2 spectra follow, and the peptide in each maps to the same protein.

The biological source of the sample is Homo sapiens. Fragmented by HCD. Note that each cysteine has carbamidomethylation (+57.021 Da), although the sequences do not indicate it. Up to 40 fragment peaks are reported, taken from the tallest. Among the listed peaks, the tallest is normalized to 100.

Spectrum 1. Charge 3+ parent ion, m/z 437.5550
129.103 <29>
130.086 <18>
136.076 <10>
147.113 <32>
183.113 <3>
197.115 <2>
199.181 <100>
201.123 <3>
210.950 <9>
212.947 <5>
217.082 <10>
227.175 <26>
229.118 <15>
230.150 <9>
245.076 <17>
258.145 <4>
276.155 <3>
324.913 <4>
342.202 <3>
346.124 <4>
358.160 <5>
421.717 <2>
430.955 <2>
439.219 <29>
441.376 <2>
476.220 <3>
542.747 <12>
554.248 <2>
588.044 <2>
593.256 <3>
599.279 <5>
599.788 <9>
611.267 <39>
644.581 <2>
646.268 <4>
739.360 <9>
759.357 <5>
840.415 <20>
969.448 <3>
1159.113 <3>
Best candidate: ILDETKGDYEK
Reliability: confident
Assigned peaks: 129.103 y1-H2O; 130.086 y1-NH3; 136.076 Y immonium; 147.113 y1; 199.181 a2; 201.123 LD-CO internal; 217.082 DE-CO internal; 227.175 b2; 229.118 LD internal; 230.150 TK internal; 245.076 DE internal; 258.145 y2-H2O; 276.155 y2; 342.202 b3; 346.124 DET internal; 358.160 LDE internal; 439.219 y3; 476.220 y8-H2O^2; 542.747 y9^2; 554.248 y4; 593.256 y5-H2O; 599.279 y10^2; 611.267 y5; 739.360 y6; 840.415 y7; 969.448 y8

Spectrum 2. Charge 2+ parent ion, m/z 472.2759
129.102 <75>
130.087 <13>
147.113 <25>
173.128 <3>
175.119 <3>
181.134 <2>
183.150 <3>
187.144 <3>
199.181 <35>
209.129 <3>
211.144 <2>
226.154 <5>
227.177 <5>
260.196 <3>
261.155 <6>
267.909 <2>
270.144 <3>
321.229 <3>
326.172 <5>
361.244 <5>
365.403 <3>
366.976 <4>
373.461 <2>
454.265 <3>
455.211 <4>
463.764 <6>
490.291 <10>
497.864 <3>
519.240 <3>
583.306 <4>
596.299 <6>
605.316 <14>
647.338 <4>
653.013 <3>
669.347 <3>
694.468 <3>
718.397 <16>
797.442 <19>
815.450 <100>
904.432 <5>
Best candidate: KPLDETLK
Reliability: confident
Assigned peaks: 129.102 y1-H2O; 130.087 y1-NH3; 147.113 y1; 183.150 PL-CO internal; 209.129 b2-NH3; 211.144 PL internal; 226.154 b2; 260.196 y2; 321.229 b3-H2O; 326.172 PLD internal; 361.244 y3; 454.265 b4; 455.211 PLDE internal; 463.764 parent-NH3^2; 490.291 y4; 583.306 b5; 605.316 y5; 669.347 PLDETL internal; 718.397 y6; 797.442 b7; 815.450 y7

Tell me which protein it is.
Annexin A1 (ANXA1, P04083).

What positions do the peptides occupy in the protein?
KPLDETLK (90-97), ILDETKGDYEK (327-337).

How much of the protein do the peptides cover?
19 of 346 residues covered (5%).